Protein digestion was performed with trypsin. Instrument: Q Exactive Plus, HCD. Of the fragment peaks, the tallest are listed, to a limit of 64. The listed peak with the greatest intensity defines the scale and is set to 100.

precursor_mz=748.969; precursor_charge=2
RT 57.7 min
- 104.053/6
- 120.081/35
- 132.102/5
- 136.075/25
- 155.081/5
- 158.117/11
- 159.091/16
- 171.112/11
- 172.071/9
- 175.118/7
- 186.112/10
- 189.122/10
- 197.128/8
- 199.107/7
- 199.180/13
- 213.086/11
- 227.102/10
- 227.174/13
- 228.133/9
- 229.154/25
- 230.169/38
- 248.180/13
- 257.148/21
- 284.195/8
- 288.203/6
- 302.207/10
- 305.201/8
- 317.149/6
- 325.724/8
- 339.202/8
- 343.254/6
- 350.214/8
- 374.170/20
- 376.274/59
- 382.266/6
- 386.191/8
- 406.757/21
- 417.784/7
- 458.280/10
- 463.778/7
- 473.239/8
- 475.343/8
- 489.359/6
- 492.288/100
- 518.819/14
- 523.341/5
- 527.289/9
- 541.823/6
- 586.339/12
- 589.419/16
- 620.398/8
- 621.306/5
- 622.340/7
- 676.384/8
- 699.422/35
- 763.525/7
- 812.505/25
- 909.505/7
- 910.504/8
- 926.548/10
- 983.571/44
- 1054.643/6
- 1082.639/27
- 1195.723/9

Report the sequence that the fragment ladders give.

The precursor m/z of 748.969 at charge 2+ translates to a neutral mass of 1495.923 Da.

y ions read from the C-terminal end; the starting point is water plus a proton (19.018):
y1 132.102: +113.084 = L/I
y2 189.122: +57.020 = G
y3 302.207: +113.085 = L/I
Step from the last y ion to MH+: 1194.72 = a gap that this step does not resolve

Start at 1.007 (a proton) and follow the b series from the N-terminus:
b? 586.339: +585.332 = a gap that this step does not resolve
b? 699.422: +113.083 = L/I
b? 812.505: +113.083 = L/I
b? 926.548: +114.043 = N
b? 983.571: +57.023 = G
b? 1082.639: +99.068 = V
b? 1195.723: +113.084 = L/I
MH+ - H2O - last b ion: 283.20 = a gap that this step does not resolve

Partial sequence: <585.332>LLNGVLLGL. Each L may be isoleucine.

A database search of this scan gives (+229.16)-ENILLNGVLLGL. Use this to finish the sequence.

(+229.16)-ENI weighs 585.333, for the gap of 585.332.
Total: 1495.918 Da calculated, 1495.923 Da from the precursor.

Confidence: almost certain, 99%
Annotation:
132.102 y1 +L
189.122 y2 +G
302.207 y3 +L
586.339 b3 +(+229.16)-ENI
699.422 b4 +L
812.505 b5 +L
926.548 b6 +N
983.571 b7 +G
1082.639 b8 +V
1195.723 b9 +L
171.112 y2-H2O
284.195 y3-H2O
1054.643 a8
230.169 whole tag